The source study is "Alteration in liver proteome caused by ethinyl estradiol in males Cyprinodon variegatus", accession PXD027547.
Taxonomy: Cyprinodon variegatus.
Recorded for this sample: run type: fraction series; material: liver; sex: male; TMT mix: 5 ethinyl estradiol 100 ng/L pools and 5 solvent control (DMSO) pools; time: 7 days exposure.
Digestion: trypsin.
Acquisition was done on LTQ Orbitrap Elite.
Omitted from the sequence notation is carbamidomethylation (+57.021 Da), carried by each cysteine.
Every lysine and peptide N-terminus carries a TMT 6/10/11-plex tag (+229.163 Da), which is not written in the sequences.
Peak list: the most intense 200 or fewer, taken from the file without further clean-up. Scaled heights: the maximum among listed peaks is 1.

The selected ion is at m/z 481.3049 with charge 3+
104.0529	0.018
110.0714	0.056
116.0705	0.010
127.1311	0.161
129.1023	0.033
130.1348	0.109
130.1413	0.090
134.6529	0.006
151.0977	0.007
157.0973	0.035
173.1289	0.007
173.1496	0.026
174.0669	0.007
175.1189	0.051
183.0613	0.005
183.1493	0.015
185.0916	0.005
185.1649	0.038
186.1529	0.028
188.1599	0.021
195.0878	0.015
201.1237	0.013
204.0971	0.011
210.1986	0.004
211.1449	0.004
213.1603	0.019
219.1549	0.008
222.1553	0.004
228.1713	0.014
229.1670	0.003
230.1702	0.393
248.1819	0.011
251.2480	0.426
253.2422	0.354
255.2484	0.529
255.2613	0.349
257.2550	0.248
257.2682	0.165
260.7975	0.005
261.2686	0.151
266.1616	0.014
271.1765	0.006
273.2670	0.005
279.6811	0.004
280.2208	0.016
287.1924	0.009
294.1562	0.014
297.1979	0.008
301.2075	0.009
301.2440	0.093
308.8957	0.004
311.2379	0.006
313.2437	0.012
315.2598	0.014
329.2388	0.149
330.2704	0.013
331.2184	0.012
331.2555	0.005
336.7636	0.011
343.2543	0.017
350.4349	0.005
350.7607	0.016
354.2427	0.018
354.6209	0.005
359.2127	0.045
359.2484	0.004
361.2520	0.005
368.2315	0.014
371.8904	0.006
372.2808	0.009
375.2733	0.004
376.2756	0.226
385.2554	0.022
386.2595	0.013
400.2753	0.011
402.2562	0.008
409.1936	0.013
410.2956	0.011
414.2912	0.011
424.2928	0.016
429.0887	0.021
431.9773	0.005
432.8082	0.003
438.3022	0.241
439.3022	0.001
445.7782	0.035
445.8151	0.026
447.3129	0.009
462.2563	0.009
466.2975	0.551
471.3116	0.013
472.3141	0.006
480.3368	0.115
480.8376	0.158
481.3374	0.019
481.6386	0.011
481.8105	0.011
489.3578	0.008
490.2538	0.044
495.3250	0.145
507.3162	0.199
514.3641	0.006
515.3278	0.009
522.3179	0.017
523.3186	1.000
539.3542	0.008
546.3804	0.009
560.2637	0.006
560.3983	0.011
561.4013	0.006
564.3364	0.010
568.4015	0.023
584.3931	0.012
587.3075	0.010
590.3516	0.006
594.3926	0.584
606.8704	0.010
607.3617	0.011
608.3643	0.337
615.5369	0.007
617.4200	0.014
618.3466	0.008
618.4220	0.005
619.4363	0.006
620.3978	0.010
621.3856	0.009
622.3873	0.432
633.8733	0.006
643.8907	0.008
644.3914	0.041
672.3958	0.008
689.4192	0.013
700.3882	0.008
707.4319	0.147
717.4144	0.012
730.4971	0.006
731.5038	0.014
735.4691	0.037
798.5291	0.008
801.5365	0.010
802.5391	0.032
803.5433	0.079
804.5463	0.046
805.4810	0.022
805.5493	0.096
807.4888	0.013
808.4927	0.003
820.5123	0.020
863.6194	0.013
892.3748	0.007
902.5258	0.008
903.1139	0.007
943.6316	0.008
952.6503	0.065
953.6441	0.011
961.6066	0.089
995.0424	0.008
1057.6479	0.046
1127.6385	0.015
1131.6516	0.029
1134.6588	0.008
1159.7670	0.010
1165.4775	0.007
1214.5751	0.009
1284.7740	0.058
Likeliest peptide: VHGVIVTMK - 99%
Precursor mass error: +2.5 ppm | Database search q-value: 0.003 | Stretches of unproven order: none
Fragment annotation: 104.0529 Imm-M; 110.0714 Imm-H; 127.1311 reporter; 129.1023 int(GV-CO); 130.1348 reporter; 130.1413 reporter; 157.0973 int(GV); 173.1289 int(VT-CO); 185.1649 int(VI-CO); 195.0878 int(HG); 201.1237 int(VT); 213.1603 int(VI); 230.1702 cleaved tag; 294.1562 int(HGV); 301.2440 a1; 329.2388 b1; 359.2484 y1-NH3; 371.8904 y8 3+; 376.2756 y1; 438.3022 a2; 439.3022 a2 M+1; 466.2975 b2; 495.3250 a3; 507.3162 y2; 523.3186 b3; 590.3516 y3-H2O; 594.3926 a4; 608.3643 y3; 622.3873 b4; 689.4192 y4-H2O; 707.4319 y4; 735.4691 b5; 820.5123 y5